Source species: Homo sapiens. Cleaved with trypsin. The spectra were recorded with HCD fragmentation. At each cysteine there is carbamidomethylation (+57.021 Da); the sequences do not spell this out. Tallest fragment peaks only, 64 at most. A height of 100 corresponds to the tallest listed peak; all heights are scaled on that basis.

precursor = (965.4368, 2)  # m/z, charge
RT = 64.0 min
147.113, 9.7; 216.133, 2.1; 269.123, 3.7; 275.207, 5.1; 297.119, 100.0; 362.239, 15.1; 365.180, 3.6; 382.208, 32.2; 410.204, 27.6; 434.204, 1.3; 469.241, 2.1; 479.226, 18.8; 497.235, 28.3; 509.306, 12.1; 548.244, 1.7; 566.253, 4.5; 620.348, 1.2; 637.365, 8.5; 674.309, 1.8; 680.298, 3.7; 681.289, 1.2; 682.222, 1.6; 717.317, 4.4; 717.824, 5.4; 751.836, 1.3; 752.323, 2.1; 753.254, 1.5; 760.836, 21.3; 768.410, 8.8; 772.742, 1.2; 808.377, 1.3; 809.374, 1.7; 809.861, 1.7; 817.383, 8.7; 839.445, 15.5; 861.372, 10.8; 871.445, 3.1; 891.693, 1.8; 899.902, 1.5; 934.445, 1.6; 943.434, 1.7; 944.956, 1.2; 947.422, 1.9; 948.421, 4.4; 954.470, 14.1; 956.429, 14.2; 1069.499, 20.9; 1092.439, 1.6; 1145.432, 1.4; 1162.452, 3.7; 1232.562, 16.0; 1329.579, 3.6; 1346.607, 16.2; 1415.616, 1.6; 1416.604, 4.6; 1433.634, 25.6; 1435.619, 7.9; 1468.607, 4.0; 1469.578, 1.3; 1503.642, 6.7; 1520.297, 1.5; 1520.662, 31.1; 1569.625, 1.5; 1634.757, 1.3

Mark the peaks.
147.113	y1+ +K
275.207	y2+ +K
362.239	y3+ +S
509.306	y4+ +F
637.365	y5+ +Q
768.410	y6+ +M
839.445	y7+ +A
954.470	y8+ +D
1069.499	y9+ +D
1232.562	y10+ +Y
1346.607	y11+ +N
1433.634	y12+ +S
717.317	y12++
1520.662	y13+ +S
760.836	y13++
817.383	y14++ +I
297.119	b3+ +(-17.03)-QGQ
410.204	b4+ +I
497.235	b5+ +S
861.372	b8+ +SNY
1162.452	b11+ +DDA
1329.579	y11-NH3+
1415.616	y12-H2O+
1416.604	y12-NH3+
1503.642	y13-NH3+
751.836	y13-H2O++
752.323	y13-NH3++
808.377	y14-H2O++
479.226	b5-H2O+
566.253	b6-H2O+
680.298	b7-H2O+
681.289	b7-NH3+
1145.432	b11-NH3+
269.123	a3+
382.208	a4+
469.241	a5+
956.429	parent-H2O++
216.133	int(SK)
717.824	y12++ isotope

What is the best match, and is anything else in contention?
(-17.03)-QGQISSNYDDAMQFSKK
Match confidence: 99%

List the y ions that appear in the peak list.
y1, y2, y3, y4, y5, y6, y7, y8, y9, y10, y11, y12, y13 and y14.

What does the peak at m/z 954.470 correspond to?
You are looking at y8+ at m/z 954.470, which corresponds to the last 8 residues (DAMQFSKK), charge 1+.

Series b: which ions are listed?
b3, b4, b5, b8 and b11.

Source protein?
Zinc finger protein 281 (ZNF281, Q9Y2X9), residues 524 to 540.